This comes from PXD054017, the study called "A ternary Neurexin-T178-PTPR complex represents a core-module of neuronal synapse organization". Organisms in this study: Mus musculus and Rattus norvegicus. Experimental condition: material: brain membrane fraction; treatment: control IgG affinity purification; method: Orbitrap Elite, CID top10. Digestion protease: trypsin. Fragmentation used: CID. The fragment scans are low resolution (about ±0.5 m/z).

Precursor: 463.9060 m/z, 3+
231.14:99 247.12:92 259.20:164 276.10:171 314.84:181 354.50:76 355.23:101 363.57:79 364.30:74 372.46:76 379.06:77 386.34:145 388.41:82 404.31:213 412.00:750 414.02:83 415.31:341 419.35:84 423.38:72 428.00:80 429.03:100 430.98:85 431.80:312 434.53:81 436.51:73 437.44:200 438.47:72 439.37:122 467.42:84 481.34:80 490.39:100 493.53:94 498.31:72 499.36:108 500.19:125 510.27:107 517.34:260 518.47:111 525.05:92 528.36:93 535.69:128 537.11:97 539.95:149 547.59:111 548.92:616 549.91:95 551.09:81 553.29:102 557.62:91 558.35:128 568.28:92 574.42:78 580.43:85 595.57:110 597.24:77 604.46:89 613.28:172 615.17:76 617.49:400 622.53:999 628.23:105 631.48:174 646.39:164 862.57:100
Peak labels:
276.10,y2+
363.57,b6-H2O++
388.41,y6++
404.31,y3+
412.00,y10+++
415.31,b10+++
431.80,y7++
437.44,b7++
467.42,y8++
499.36,y4-H2O+
510.27,b4-H2O+
517.34,y4+
518.47,y4+ isotope
528.36,b4+
548.92,y9++
597.24,b5-H2O+
615.17,b5+
617.49,y10++
622.53,b10++
646.39,y5+
862.57,y7+
Possible identities:
1. (+27.99)-KHYASEEIKEK: fair, 75%
2. K(+27.99)HYASEEIKEK: speculative, 10%
Neutral mass: 1388.696 Da